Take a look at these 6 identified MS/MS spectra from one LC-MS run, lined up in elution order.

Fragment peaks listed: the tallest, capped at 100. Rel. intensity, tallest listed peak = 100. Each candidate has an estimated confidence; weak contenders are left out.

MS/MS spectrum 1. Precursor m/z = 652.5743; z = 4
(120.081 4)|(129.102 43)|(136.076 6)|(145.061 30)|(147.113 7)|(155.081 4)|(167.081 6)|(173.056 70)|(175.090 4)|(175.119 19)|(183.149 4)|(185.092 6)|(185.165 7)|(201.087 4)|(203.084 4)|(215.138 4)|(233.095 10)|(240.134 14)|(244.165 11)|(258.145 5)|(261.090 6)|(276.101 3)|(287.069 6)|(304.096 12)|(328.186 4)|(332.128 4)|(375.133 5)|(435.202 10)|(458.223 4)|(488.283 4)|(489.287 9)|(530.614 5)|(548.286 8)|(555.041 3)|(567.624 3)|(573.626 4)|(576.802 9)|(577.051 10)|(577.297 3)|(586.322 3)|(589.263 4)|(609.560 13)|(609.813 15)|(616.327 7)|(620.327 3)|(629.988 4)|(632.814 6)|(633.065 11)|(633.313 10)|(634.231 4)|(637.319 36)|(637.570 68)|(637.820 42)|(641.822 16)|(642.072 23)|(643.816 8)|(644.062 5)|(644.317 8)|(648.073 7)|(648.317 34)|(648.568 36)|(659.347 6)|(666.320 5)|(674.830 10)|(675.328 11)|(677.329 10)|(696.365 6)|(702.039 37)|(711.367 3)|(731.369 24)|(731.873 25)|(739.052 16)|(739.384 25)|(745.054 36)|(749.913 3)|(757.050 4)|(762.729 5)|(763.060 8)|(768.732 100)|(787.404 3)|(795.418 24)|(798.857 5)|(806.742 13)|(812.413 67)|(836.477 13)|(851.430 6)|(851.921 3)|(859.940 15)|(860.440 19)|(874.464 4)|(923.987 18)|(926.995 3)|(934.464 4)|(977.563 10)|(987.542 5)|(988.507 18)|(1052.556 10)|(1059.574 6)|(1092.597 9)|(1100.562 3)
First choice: [Carbamyl]-EMAEKEKEKIEREKEELMER
Confidence: very strong, 99%
Formula: C107H183N31O40S2; Mass error: +0.0 ppm
Labelled peaks: 175.119 is y1, 435.202 is y3, 548.286 is y4, 677.329 is y5, 934.464 is y7, 674.830 is y10^2, 731.369 is y11^2, 795.418 is y12^2, 530.614 is y12^3, 859.940 is y13^2, 573.626 is y13^3, 923.987 is y14^2, 616.327 is y14^3, 988.507 is y15^2, 659.347 is y15^3, 1052.556 is y16^2, 702.039 is y16^3, 745.054 is y17^3, 768.732 is y18^3, 576.802 is y18^4, 812.413 is y19^3, 609.560 is y19^4, 173.056 is b1, 304.096 is b2, 375.133 is b3, 644.317 is b15^3, 666.320 is y10-NH3^2, 851.430 is y13-NH3^2, 145.061 is a1, 276.101 is a2, 648.073 is p-H2O^4, 648.317 is p-NH3^4, 175.090 is int MA-CO, 201.087 is int AE, 203.084 is int MA, 233.095 is int ME-CO, 240.134 is int EK-H2O, 258.145 is int EK, 261.090 is int ME, 332.128 is int MAE, 458.223 is int AEKE, 577.051 is y18^4+i, 577.297 is y18^4+2i, 609.813 is y19^4+i, 648.568 is p-NH3^4+i, 675.328 is y10^2+i, 731.873 is y11^2+i, 860.440 is y13^2+i

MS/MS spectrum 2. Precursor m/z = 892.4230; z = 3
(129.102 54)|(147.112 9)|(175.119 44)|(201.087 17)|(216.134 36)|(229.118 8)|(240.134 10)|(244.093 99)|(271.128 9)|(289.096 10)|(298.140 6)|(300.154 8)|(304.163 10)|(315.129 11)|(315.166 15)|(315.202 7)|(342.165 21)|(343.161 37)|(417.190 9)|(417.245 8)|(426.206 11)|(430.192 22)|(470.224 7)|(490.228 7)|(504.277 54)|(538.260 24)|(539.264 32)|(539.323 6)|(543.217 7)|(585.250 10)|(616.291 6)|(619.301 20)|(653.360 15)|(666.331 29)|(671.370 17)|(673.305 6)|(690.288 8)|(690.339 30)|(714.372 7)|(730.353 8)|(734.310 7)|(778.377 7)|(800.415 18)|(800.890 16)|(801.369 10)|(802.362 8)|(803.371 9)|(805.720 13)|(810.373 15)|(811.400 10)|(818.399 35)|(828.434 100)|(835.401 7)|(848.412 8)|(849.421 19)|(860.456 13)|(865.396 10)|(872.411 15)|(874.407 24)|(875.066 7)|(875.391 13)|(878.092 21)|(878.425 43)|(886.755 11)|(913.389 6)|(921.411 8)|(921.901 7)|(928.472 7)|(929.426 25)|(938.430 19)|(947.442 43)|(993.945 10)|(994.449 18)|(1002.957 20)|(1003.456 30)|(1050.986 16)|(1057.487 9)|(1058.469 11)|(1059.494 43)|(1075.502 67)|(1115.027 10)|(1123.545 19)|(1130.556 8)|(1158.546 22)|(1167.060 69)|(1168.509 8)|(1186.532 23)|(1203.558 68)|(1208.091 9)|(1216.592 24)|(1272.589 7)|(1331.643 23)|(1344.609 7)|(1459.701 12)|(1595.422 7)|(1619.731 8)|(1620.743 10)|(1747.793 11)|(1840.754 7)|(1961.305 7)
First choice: [Carbamyl]-AEVSKLEQQC[Carbamidomethyl]QKQQEQADSLER
Confidence: very strong, 99%
Formula: C107H179N35O43S; Mass error: -5.4 ppm
Labelled peaks: 175.119 is y1, 304.163 is y2, 417.245 is y3, 504.277 is y4, 619.301 is y5, 690.339 is y6, 818.399 is y7, 947.442 is y8, 1075.502 is y9, 1203.558 is y10, 1331.643 is y11, 666.331 is y11^2, 1459.701 is y12, 730.353 is y12^2, 1619.731 is y13, 810.373 is y13^2, 1747.793 is y14, 874.407 is y14^2, 938.430 is y15^2, 1002.957 is y16^2, 1059.494 is y17^2, 1123.545 is y18^2, 1167.060 is y19^2, 778.377 is y19^3, 1216.592 is y20^2, 811.400 is y20^3, 244.093 is b2, 343.161 is b3, 430.192 is b4, 671.370 is b6, 800.415 is b7, 928.472 is b8, 1344.609 is b11, 800.890 is b13^2, 801.369 is y7-NH3, 1057.487 is y9-H2O, 1058.469 is y9-NH3, 1186.532 is y10-NH3, 865.396 is y14-H2O^2, 993.945 is y16-H2O^2, 994.449 is y16-NH3^2, 1050.986 is y17-NH3^2, 1115.027 is y18-NH3^2, 1158.546 is y19-NH3^2, 1208.091 is y20-NH3^2, 1272.589 is y21-NH3^2, 653.360 is b6-H2O, 315.166 is a3, 886.755 is p-NH3^3, 216.134 is int SK, 229.118 is int EV, 289.096 is int QC[Carbamidomethyl], 315.129 is int QAD, 315.202 is int VSK, 417.190 is int C[Carbamidomethyl]QK, 1003.456 is y16^2+i, 1620.743 is y13+i

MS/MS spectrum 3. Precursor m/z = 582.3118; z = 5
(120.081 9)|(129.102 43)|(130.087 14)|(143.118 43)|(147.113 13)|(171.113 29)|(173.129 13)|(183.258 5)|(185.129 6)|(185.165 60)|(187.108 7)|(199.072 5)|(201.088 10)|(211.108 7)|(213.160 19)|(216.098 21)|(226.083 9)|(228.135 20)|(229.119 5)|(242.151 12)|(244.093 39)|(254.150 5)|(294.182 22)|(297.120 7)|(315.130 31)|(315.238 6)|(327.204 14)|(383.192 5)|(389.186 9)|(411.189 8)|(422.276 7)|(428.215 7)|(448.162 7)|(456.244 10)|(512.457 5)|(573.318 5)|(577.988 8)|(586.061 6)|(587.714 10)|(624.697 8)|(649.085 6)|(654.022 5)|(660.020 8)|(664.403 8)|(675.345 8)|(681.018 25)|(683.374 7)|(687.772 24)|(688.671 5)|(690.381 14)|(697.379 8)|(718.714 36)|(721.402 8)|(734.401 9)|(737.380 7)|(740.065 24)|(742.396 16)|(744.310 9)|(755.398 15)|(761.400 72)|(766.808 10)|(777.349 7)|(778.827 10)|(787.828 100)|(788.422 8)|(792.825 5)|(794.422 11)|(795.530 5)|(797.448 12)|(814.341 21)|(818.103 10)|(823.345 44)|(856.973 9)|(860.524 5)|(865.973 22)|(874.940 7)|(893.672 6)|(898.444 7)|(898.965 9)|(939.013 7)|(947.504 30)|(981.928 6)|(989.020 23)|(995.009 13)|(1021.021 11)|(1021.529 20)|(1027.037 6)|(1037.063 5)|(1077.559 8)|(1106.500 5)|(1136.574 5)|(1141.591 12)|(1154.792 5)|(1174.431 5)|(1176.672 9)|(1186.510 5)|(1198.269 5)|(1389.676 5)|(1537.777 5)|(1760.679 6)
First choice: VLNEAVGALM[Oxidation]YHTITLTREDLEKFK
Confidence: very strong, 99%
Formula: C130H211N33O40S; Mass error: +0.5 ppm
Labelled peaks: 147.113 is y1, 294.182 is y2, 422.276 is y3, 664.403 is y5, 690.381 is y11^2, 797.448 is y13^2, 865.973 is y14^2, 947.504 is y15^2, 1021.021 is y16^2, 681.018 is y16^3, 1077.559 is y17^2, 718.714 is y17^3, 742.396 is y18^3, 1141.591 is y19^2, 761.400 is y19^3, 794.422 is y20^3, 818.103 is y21^3, 213.160 is b2, 327.204 is b3, 456.244 is b4, 683.374 is b7, 129.102 is y1-H2O, 130.087 is y1-NH3, 856.973 is y14-H2O^2, 989.020 is y16-CH4SO^2, 737.380 is b8-NH3, 185.165 is a2, 228.135 is int AVG, 242.151 is int GAL, 297.120 is int NEA-H2O, 315.130 is int NEA, 389.186 is int GALM[Oxidation], 428.215 is int LNEA, 448.162 is int M[Oxidation]YH, 120.081 is imm(F), 1021.529 is y16^2+i

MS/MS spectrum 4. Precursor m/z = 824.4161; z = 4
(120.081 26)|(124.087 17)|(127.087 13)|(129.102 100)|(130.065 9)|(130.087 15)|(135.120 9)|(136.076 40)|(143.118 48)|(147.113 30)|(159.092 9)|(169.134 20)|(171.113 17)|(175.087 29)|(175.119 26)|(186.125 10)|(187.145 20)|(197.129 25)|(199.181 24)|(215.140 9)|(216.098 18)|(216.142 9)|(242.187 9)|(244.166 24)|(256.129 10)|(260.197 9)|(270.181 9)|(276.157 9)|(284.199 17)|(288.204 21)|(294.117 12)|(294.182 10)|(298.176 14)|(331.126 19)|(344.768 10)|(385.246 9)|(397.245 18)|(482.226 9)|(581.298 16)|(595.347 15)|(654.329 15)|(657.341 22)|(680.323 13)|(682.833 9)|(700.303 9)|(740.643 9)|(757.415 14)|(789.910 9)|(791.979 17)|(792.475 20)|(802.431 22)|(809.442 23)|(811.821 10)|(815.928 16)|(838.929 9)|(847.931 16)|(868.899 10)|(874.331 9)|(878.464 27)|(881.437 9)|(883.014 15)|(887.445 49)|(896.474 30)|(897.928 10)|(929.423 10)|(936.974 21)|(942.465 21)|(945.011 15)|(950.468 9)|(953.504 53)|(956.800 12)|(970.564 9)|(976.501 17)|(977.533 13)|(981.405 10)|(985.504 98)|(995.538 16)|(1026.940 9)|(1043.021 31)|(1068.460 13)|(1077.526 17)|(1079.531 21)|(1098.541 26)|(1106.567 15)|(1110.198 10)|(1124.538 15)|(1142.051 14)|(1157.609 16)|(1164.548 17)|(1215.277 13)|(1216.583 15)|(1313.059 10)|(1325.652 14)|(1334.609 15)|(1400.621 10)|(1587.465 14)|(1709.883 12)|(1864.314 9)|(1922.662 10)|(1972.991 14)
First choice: LPSVPTVDSVSQDPVSNM[Oxidation]SITERLEHALEK
Confidence: strong, 90%
Formula: C140H232N38O51S; Mass error: -2.9 ppm
Labelled peaks: 147.113 is y1, 276.157 is y2, 887.445 is y15^2, 936.974 is y16^2, 985.504 is y17^2, 657.341 is y17^3, 1043.021 is y18^2, 298.176 is b3, 397.245 is b4, 595.347 is b6, 809.442 is b8, 896.474 is b9, 995.538 is b10, 1325.652 is b13, 129.102 is y1-H2O, 130.087 is y1-NH3, 1709.883 is y15-CH4SO, 953.504 is y17-CH4SO^2, 976.501 is y17-H2O^2, 1098.541 is y19-NH3^2, 1142.051 is y20-NH3^2, 878.464 is b9-H2O, 977.533 is b10-H2O, 270.181 is a3, 331.126 is int SQD

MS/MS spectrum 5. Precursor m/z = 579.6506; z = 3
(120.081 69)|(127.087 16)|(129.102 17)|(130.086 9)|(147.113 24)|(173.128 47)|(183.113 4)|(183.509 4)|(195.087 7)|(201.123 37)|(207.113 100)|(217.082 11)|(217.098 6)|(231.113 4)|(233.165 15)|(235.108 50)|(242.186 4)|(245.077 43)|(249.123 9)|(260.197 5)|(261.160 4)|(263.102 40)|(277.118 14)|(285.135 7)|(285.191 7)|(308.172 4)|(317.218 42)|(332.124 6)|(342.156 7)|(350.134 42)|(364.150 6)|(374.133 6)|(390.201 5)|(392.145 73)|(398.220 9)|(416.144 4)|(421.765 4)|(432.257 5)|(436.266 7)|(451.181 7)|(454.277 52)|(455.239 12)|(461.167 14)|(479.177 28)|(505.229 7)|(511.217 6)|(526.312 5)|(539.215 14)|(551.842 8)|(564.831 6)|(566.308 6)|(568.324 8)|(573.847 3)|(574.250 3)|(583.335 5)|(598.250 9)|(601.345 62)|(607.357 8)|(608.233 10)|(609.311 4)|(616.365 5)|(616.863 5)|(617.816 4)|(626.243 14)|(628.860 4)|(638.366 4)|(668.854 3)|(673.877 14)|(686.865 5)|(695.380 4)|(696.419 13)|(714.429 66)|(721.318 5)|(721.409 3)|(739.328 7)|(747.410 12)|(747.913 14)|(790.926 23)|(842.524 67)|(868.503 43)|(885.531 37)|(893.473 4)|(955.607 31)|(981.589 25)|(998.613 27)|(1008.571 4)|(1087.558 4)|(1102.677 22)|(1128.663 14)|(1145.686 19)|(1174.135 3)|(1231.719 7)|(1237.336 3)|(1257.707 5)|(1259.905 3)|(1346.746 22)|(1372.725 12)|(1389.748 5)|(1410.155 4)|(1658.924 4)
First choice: [Carbamyl]-ISFDEFIKIFHGLK
Confidence: very strong, 99%
Formula: C84H125N19O21; Mass error: +0.1 ppm
Labelled peaks: 147.113 is y1, 260.197 is y2, 317.218 is y3, 454.277 is y4, 601.345 is y5, 714.429 is y6, 842.524 is y7, 421.765 is y7^2, 955.607 is y8, 1102.677 is y9, 551.842 is y9^2, 1231.719 is y10, 616.365 is y10^2, 1346.746 is y11, 673.877 is y11^2, 747.410 is y12^2, 790.926 is y13^2, 130.086 is y1-NH3, 242.186 is y2-H2O, 436.266 is y4-H2O, 607.357 is y10-H2O^2, 129.102 is a1, 308.172 is int HGL, 332.124 is int SFD-H2O, 342.156 is int FHG, 350.134 is int SFD, 374.133 is int FDE-H2O, 390.201 is int EFI, 392.145 is int FDE, 398.220 is int IFH, 455.239 is int IFHG, 479.177 is int SFDE, 505.229 is int DEFI, 526.312 is int KIFH, 539.215 is int FDEF, 120.081 is imm(F), 616.863 is y10^2+i, 747.913 is y12^2+i

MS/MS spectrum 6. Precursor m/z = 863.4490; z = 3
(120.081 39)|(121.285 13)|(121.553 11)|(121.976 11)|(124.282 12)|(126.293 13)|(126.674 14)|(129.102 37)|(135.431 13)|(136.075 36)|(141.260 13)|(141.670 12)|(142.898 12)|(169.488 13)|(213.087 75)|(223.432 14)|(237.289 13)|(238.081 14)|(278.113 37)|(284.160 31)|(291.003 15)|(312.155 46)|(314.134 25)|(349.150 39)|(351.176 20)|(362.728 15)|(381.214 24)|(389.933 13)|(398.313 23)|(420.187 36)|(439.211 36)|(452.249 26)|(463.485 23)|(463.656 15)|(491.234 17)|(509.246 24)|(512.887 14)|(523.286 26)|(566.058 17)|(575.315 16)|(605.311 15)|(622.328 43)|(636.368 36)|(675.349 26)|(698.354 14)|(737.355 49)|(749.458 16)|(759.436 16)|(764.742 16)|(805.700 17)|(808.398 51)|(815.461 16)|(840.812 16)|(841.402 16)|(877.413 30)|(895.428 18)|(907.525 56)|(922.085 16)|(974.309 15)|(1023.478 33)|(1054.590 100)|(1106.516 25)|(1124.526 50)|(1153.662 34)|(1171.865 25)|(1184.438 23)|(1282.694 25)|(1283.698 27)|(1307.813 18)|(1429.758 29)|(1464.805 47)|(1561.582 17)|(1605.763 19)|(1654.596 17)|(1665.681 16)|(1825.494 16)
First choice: [Carbamyl]-GIHSAIDASQTPDVVFASILAAFSK
Confidence: very strong, 99%
Formula: C116H182N30O37; Mass error: -1.2 ppm
Labelled peaks: 381.214 is y3, 452.249 is y4, 523.286 is y5, 636.368 is y6, 749.458 is y7, 907.525 is y9, 1054.590 is y10, 1153.662 is y11, 1464.805 is y14, 351.176 is b3, 509.246 is b5, 622.328 is b6, 737.355 is b7, 808.398 is b8, 895.428 is b9, 1023.478 is b10, 1124.526 is b11, 841.402 is b16^2, 129.102 is y1-H2O, 491.234 is b5-H2O, 877.413 is b9-H2O, 439.211 is b9-H2O^2, 1106.516 is b11-H2O, 213.087 is int PD, 312.155 is int PDV, 314.134 is int TPD, 120.081 is imm(F)

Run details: Organism(s): Homo sapiens. The peptides result from digestion with trypsin. For these spectra the fragmentation method was HCD.